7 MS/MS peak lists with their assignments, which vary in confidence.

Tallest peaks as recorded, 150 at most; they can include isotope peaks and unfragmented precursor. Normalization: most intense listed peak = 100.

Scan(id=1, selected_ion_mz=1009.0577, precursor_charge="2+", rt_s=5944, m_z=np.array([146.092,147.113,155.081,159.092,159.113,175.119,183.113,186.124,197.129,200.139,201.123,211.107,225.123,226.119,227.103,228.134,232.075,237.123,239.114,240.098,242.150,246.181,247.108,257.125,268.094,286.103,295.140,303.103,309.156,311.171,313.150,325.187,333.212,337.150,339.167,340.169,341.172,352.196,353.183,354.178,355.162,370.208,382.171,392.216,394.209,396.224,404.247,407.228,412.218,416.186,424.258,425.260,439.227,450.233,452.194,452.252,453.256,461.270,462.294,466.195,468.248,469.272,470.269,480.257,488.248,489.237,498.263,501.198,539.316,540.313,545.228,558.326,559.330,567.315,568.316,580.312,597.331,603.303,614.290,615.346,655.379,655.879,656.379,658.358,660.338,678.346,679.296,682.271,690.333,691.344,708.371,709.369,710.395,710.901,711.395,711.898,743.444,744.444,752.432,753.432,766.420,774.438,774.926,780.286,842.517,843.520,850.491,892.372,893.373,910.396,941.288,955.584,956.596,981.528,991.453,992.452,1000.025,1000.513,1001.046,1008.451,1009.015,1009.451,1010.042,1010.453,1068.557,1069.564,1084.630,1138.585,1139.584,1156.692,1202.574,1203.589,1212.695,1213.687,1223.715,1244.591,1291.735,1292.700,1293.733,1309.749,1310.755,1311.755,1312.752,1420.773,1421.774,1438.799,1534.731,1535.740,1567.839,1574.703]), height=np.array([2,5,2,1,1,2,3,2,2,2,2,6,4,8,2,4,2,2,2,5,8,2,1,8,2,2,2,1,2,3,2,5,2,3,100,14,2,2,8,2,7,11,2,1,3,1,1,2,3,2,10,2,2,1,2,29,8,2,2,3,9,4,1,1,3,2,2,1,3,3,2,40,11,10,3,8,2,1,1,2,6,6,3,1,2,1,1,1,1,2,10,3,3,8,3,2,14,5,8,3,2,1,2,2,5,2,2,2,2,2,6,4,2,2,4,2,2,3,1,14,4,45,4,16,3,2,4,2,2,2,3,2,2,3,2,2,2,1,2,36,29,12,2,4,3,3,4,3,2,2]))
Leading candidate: QVQLQQLGAELVKPGASVK, carrying an aluminium ion in place of three protons (+23.958 Da) at an undetermined site
Conf.: 35%
Runners-up: another sequence or form (65%)
Peak assignments: 147.11: y1+, 155.08: internal-PG, 200.14: a2+, 211.11: b2-NH3+, 226.12: internal-PGA, 228.13: b2+, 242.15: internal-QL, 246.18: y2+, 257.13: internal-QQ, 313.15: internal-PGAS, 333.21: y3+, 339.17: b3-NH3+, 340.17: b3-NH3+ isotope, 341.17: b3-NH3+ 2nd isotope, 370.21: internal-QLQ, 404.25: y4+, 412.22: internal-PGASV, 452.25: b4-NH3+, 453.26: b4-NH3+ isotope, 461.27: y5+, 469.27: b4+, 498.26: internal-QLQQ, 558.33: y6+, 559.33: y6+ isotope, 580.31: b5-NH3+, 597.33: b5+, 708.37: b6-NH3+, 709.37: b6-NH3+ isotope, 710.90: y14++, 766.42: y15-NH3++, 774.93: y15++, 1292.70: y13+, 1420.77: y14+, 1421.77: y14+ isotope

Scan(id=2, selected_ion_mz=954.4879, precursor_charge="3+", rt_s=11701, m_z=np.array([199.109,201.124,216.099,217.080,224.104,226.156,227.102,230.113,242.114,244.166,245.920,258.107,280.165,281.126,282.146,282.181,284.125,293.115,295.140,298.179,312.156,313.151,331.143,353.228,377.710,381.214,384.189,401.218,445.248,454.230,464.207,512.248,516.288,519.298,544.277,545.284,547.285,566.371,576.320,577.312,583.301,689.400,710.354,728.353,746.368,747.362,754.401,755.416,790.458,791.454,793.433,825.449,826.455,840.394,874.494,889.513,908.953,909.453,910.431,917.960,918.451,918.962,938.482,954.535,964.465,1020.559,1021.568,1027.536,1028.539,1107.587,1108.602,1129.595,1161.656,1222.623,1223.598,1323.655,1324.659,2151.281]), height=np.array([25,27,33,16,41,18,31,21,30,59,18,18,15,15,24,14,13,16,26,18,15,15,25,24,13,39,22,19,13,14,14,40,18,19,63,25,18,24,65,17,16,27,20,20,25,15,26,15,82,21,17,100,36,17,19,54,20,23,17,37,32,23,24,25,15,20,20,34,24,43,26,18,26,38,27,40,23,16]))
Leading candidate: TTPPSVYPLAPGSAAQTN[+0.9840]SMVTLGC[+57.0215]LVK
Conf.: 90%
Runners-up: n/a
Peak assignments: 216.10: internal-GSA, 224.10: internal-PGS-H2O, 230.11: internal-SAA, 242.11: internal-PGS, 282.15: b3-H2O+, 282.18: internal-PLA, 313.15: internal-APGS, 331.14: internal-LGC[+57.0215], 381.21: internal-PPSV, 384.19: internal-PGSAA, 445.25: internal-MVTL, 512.25: internal-PGSAAQ, 519.30: y4+, 544.28: internal-PPSVY, 545.28: internal-PPSVY isotope, 576.32: y5+, 583.30: b6+, 689.40: y6+, 728.35: b7-H2O+, 746.37: b7+, 790.46: y7+, 889.51: y8+, 908.95: y18-H2O++, 909.45: y18-H2O++ isotope, 917.96: y18++, 938.48: b9-H2O+, 1020.56: y9+, 1021.57: y9+ isotope, 1027.54: b10+, 1028.54: b10+ isotope, 1107.59: y10+, 1222.62: y11+, 1323.66: y12+, 1324.66: y12+ isotope

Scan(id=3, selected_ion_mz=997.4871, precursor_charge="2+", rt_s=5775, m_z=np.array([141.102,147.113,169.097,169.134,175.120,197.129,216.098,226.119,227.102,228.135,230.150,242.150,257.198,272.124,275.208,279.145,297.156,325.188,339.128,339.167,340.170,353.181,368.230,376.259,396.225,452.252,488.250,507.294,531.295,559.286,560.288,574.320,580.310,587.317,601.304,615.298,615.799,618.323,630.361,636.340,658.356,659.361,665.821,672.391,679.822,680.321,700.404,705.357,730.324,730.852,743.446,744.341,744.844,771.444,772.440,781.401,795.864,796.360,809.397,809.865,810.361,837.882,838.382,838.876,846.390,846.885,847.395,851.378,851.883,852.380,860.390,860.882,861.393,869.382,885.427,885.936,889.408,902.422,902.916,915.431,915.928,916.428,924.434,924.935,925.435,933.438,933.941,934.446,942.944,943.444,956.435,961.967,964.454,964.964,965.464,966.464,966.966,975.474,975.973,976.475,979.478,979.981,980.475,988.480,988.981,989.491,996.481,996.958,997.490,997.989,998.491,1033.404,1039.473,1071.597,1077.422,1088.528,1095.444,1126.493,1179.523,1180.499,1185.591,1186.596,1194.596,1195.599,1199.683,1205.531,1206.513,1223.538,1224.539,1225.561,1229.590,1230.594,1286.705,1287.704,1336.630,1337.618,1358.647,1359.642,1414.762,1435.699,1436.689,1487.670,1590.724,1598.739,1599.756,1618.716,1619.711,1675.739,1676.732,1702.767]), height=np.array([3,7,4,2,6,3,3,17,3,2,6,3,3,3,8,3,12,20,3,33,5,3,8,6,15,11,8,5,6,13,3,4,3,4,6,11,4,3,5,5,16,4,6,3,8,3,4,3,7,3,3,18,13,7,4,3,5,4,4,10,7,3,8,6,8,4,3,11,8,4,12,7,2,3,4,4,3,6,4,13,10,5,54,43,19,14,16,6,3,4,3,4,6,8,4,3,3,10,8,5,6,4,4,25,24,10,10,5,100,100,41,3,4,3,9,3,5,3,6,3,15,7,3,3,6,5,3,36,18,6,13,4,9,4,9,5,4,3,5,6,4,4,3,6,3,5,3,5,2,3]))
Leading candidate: APQVYVLPPPEEEMTKK and a potassium ion in place of a proton (+37.956 Da), position not fixed by the fragments
Conf.: 90%
Runners-up: n/a
Peak assignments: 141.10: a2+, 147.11: y1+, 169.10: b2+, 226.12: internal-PQ, 228.14: internal-QV, 230.15: internal-TK, 257.20: y2-H2O+, 275.21: y2+, 279.15: b3-H2O+, 297.16: b3+, 325.19: internal-PQV, 368.23: a4+, 376.26: y3+, 396.23: b4+, 488.25: internal-PQVY, 507.29: y4+, 531.30: a5+, 559.29: b5+, 560.29: b5+ isotope, 587.32: internal-PQVYV, 618.32: y5-H2O+, 630.36: a6+, 636.34: y5+, 658.36: b6+, 659.36: b6+ isotope, 700.40: internal-PQVYVL, 743.45: a7+, 771.44: b7+, 915.43: b16-H2O++, 915.93: b16-H2O++ isotope, 916.43: b16-H2O++ 2nd isotope, 924.43: b16++, 924.94: b16++ isotope, 925.44: b16++ 2nd isotope, 961.97: y16++, 988.48: precursor-H2O++, 988.98: precursor-H2O++ isotope, 989.49: precursor-H2O++ 2nd isotope, 997.49: precursor++, 997.99: precursor++ isotope, 998.49: precursor++ 2nd isotope, 1126.49: y9+, 1205.53: y10-H2O+, 1206.51: y10-NH3+, 1223.54: y10+, 1224.54: y10+ isotope, 1229.59: b11+, 1230.59: b11+ isotope, 1336.63: y11+, 1358.65: b12+, 1359.64: b12+ isotope, 1435.70: y12+, 1487.67: b13+, 1590.72: a14+, 1598.74: y13+, 1599.76: y13+ isotope, 1618.72: b14+, 1619.71: b14+ isotope, 1702.77: b15-NH3+

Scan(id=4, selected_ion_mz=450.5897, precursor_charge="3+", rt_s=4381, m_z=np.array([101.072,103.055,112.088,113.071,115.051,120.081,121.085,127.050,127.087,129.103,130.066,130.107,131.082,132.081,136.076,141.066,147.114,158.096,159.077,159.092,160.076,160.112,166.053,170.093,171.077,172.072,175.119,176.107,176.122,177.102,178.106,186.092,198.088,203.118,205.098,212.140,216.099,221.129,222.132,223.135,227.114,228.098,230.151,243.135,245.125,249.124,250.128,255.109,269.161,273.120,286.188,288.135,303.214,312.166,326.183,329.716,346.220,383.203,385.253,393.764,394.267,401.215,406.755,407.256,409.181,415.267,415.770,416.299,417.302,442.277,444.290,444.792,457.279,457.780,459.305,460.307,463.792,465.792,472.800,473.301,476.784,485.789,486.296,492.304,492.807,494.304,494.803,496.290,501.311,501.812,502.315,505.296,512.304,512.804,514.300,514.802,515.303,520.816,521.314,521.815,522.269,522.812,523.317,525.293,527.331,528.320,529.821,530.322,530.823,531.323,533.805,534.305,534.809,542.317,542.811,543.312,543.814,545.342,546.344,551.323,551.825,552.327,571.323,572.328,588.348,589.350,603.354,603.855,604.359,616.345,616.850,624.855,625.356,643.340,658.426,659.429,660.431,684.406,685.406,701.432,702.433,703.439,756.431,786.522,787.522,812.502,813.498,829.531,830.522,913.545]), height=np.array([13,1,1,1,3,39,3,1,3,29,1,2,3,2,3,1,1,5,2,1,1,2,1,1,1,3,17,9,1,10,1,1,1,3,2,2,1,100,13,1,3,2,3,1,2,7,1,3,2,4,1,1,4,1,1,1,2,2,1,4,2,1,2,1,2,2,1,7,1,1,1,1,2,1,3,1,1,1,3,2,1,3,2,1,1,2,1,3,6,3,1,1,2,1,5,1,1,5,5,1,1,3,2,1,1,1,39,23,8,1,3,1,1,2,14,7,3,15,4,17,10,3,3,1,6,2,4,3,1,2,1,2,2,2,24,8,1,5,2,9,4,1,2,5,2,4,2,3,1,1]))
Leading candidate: TFGGGTK[+43.0058]LEIKR
Conf.: 35%
Runners-up: TFGGGTK[+43.0058]LELKR (35%); TFGGGTKLEIK[+43.0058]R (15%); another sequence or form (15%)
Peak assignments under the best match: 112.09: R-NH3 immonium, 115.05: internal-GG, 120.08: F immonium, 121.09: F immonium isotope, 131.08: internal-GT-CO, 141.07: internal-GT-H2O, 159.08: internal-GT, 172.07: internal-GGG, 175.12: y1+, 176.12: y1+ isotope, 177.10: internal-FG-CO, 178.11: internal-FG-CO isotope, 198.09: internal-GGT-H2O, 205.10: internal-FG, 216.10: internal-GGT, 221.13: a2+, 222.13: a2+ isotope, 223.14: a2+ 2nd isotope, 243.14: internal-LE, 249.12: b2+, 250.13: b2+ isotope, 273.12: internal-GGGT, 286.19: y2-NH3+, 288.14: b3-H2O+, 303.21: y2+, 329.72: y5++, 406.76: y6-NH3++, 407.26: y6-NH3++ isotope, 415.27: y6++, 415.77: y6++ isotope, 416.30: y3+, 417.30: y3+ isotope, 457.28: y7-NH3++, 457.78: y7-NH3++ isotope, 465.79: y7++, 485.79: y8-NH3++, 486.30: y8-NH3++ isotope, 494.30: y8++, 494.80: y8++ isotope, 514.30: y9-NH3++, 514.80: y9-NH3++ isotope, 515.30: y9-NH3++ 2nd isotope, 522.81: y9++, 523.32: y9++ isotope, 527.33: y4-H2O+, 528.32: y4-NH3+, 542.32: y10-H2O++, 542.81: y10-NH3++, 543.31: y10-NH3++ isotope, 543.81: y10-NH3++ 2nd isotope, 545.34: y4+, 546.34: y4+ isotope, 551.32: y10++, 551.83: y10++ isotope, 552.33: y10++ 2nd isotope, 616.35: y11-NH3++, 616.85: y11-NH3++ isotope, 624.86: y11++, 625.36: y11++ isotope, 658.43: y5+, 659.43: y5+ isotope, 660.43: y5+ 2nd isotope, 812.50: y6-NH3+, 829.53: y6+, 913.55: y7-NH3+

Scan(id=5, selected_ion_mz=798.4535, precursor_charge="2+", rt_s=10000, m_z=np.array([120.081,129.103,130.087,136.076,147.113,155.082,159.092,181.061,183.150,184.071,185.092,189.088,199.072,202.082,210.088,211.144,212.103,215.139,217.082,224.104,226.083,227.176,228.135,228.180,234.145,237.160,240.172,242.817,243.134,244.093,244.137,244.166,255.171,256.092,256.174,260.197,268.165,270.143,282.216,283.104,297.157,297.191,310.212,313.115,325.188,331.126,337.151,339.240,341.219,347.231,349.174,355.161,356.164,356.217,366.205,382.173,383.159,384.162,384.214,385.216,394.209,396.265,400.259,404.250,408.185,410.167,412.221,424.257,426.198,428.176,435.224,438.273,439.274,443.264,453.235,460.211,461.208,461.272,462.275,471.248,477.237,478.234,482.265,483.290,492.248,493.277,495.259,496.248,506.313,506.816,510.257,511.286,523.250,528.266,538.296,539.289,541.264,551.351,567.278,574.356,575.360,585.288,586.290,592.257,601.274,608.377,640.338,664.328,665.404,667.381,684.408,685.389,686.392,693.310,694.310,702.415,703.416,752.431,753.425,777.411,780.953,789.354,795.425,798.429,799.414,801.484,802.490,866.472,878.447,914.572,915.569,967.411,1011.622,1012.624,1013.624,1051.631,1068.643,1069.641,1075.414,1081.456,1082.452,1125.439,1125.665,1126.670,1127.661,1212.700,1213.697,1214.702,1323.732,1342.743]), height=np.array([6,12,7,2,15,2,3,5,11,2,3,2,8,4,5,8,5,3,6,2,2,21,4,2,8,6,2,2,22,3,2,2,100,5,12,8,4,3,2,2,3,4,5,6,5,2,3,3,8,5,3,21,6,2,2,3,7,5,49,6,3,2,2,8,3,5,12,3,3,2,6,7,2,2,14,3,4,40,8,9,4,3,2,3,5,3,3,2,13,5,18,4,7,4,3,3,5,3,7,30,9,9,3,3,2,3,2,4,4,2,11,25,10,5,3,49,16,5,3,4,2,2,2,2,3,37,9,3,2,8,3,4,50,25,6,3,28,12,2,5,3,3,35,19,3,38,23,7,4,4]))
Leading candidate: [+27.9949]-LLESGGPLVQLGGSLK
Conf.: 80%
Runners-up: another sequence or form (20%)
Peak assignments: 129.10: y1-H2O+, 130.09: y1-NH3+, 147.11: y1+, 155.08: internal-GP, 183.15: internal-PL-CO, 184.07: internal-SGG-H2O, 189.09: internal-ES-CO, 199.07: internal-ES-H2O, 202.08: internal-SGG, 211.14: internal-PL, 212.10: internal-GGP, 215.14: internal-LE-CO, 217.08: internal-ES, 227.18: a2+, 228.14: internal-VQ, 228.18: a2+ isotope, 237.16: b2-H2O+, 243.13: internal-LE, 244.14: internal-LE isotope, 255.17: b2+, 256.17: b2+ isotope, 260.20: y2+, 268.17: internal-GPL, 310.21: internal-PLV, 325.19: internal-GGPL, 331.13: internal-ESGG, 341.22: internal-LVQ, 347.23: y3+, 356.22: a3+, 366.21: b3-H2O+, 384.21: b3+, 385.22: b3+ isotope, 404.25: y4+, 438.27: internal-PLVQ, 439.27: internal-PLVQ isotope, 443.26: y5-H2O+, 453.24: b4-H2O+, 461.27: y5+, 462.28: y5+ isotope, 471.25: b4+, 506.31: y10++, 506.82: y10++ isotope, 510.26: b5-H2O+, 528.27: b5+, 567.28: b6-H2O+, 574.36: y6+, 575.36: y6+ isotope, 585.29: b6+, 586.29: b6+ isotope, 608.38: internal-PLVQLG, 664.33: b7-H2O+, 684.41: y7-H2O+, 685.39: y7-NH3+, 686.39: y7-NH3+ isotope, 702.42: y7+, 703.42: y7+ isotope, 777.41: b8-H2O+, 795.43: b8+, 801.48: y8+, 802.49: y8+ isotope, 914.57: y9+, 915.57: y9+ isotope, 1011.62: y10+, 1012.62: y10+ isotope, 1013.62: y10+ 2nd isotope, 1068.64: y11+, 1069.64: y11+ isotope, 1125.67: y12+, 1126.67: y12+ isotope, 1212.70: y13+, 1213.70: y13+ isotope, 1214.70: y13+ 2nd isotope, 1323.73: y14-H2O+

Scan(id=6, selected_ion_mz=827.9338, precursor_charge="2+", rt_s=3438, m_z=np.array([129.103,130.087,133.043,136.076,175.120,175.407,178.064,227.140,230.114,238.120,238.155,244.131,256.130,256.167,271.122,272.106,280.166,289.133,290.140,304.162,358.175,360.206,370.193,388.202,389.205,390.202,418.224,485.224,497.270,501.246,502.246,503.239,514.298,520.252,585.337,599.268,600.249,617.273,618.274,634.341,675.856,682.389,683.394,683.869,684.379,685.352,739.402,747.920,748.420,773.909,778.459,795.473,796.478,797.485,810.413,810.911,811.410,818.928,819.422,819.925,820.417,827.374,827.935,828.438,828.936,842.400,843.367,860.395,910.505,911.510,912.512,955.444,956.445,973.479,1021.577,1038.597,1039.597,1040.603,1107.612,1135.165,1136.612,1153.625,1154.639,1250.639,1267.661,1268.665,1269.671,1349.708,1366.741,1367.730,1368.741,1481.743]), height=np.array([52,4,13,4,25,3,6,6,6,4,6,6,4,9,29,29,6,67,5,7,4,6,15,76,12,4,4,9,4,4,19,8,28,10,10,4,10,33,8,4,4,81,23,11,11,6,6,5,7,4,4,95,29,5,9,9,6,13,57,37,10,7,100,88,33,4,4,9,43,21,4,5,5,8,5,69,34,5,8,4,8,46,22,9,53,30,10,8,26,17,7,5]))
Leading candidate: C[+57.0215]KVNN[+0.9840]KDLPAPIER
Conf.: 99%
Runners-up: n/a
Peak assignments: 133.04: a1+, 175.12: y1+, 244.13: internal-N[+0.9840]K, 271.12: b2-H2O+, 272.11: b2-NH3+, 289.13: b2+, 290.14: b2+ isotope, 304.16: y2+, 358.18: internal-NN[+0.9840]K, 360.21: a3+, 370.19: b3-H2O+, 388.20: b3+, 389.21: b3+ isotope, 485.22: b4-NH3+, 497.27: y4-NH3+, 502.25: b4+, 514.30: y4+, 585.34: y5+, 599.27: b5-H2O+, 600.25: b5-NH3+, 617.27: b5+, 618.27: b5+ isotope, 634.34: y11++, 682.39: y6+, 683.39: y6+ isotope, 683.87: y12++, 739.40: y13-NH3++, 747.92: y13++, 748.42: y13++ isotope, 795.47: y7+, 796.48: y7+ isotope, 797.49: y7+ 2nd isotope, 818.93: precursor-H2O++, 819.42: precursor-NH3++, 819.93: precursor-NH3++ isotope, 827.94: precursor++, 828.44: precursor++ isotope, 828.94: precursor++ 2nd isotope, 843.37: b7-NH3+, 860.40: b7+, 910.51: y8+, 911.51: y8+ isotope, 912.51: y8+ 2nd isotope, 956.45: b8-NH3+, 973.48: b8+, 1021.58: y9-NH3+, 1038.60: y9+, 1039.60: y9+ isotope, 1040.60: y9+ 2nd isotope, 1153.63: y10+, 1250.64: y11-NH3+, 1267.66: y11+, 1268.67: y11+ isotope, 1269.67: y11+ 2nd isotope, 1349.71: y12-NH3+, 1366.74: y12+

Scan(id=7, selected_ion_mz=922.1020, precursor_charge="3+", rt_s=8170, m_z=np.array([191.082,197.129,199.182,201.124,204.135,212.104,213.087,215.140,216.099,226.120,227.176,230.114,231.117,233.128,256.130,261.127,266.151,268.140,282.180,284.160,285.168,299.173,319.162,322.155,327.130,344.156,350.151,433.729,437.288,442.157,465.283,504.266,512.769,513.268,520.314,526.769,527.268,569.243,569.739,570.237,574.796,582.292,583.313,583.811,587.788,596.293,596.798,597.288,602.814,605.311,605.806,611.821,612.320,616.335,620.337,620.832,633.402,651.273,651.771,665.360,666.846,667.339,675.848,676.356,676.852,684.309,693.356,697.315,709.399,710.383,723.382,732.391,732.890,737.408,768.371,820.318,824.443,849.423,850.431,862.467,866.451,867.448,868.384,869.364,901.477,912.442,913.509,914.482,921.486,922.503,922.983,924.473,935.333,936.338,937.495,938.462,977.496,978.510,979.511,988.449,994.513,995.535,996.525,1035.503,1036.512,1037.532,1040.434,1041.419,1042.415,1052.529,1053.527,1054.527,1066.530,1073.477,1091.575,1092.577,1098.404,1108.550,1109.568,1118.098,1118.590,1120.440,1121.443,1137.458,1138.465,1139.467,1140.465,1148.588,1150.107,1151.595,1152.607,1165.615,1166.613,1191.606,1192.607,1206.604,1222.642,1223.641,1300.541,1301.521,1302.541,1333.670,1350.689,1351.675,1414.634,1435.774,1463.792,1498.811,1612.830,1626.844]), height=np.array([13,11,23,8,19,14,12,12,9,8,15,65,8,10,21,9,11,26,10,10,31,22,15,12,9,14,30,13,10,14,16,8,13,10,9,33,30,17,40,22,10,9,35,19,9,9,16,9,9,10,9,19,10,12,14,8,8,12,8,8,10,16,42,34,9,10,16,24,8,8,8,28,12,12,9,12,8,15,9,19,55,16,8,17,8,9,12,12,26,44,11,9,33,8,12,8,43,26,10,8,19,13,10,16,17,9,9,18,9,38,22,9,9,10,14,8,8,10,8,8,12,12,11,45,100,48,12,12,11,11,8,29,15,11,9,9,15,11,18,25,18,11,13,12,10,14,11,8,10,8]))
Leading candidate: QRPGQGLEWIGQIYPGDGDTNYN[+0.9840]GK
Conf.: 98%
Runners-up: n/a
Peak assignments: 204.14: y2+, 216.10: internal-TN, 233.13: internal-YP-CO, 261.13: internal-YP, 268.14: b2-NH3+, 285.17: b2+, 299.17: internal-QGL, 319.16: y3+, 327.13: internal-PGDG, 433.73: b8++, 442.16: internal-PGDGD, 526.77: b9++, 527.27: b9++ isotope, 569.74: y11++, 570.24: y11++ isotope, 574.80: b10-NH3++, 582.29: internal-PGQGLE, 583.31: b10++, 583.81: b10++ isotope, 602.81: b11-H2O++, 611.82: b11++, 612.32: b11++ isotope, 651.27: y12++, 651.77: y12++ isotope, 666.85: b12-H2O++, 667.34: b12-NH3++, 675.85: b12++, 676.36: b12++ isotope, 676.85: b12++ 2nd isotope, 697.32: y6+, 723.38: b13-H2O++, 732.39: b13++, 732.89: b13++ isotope, 737.41: b7+, 849.42: b8-NH3+, 850.43: b8-NH3+ isotope, 862.47: b15++, 866.45: b8+, 867.45: b8+ isotope, 869.36: y8+, 1035.50: b9-NH3+, 1036.51: b9-NH3+ isotope, 1041.42: y10+, 1042.42: y10+ isotope, 1052.53: b9+, 1053.53: b9+ isotope, 1054.53: b9+ 2nd isotope, 1120.44: y11-H2O+, 1121.44: y11-H2O+ isotope, 1138.47: y11+, 1139.47: y11+ isotope, 1140.47: y11+ 2nd isotope, 1148.59: b10-NH3+, 1165.62: b10+, 1166.61: b10+ isotope, 1222.64: b11+, 1223.64: b11+ isotope, 1301.52: y12+, 1333.67: b12-NH3+, 1350.69: b12+, 1414.63: y13+, 1463.79: b13+, 1626.84: b14+

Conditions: Peptides were produced with trypsin as the protease. The measurements used Q Exactive HF as the mass spectrometer and HCD for fragmentation.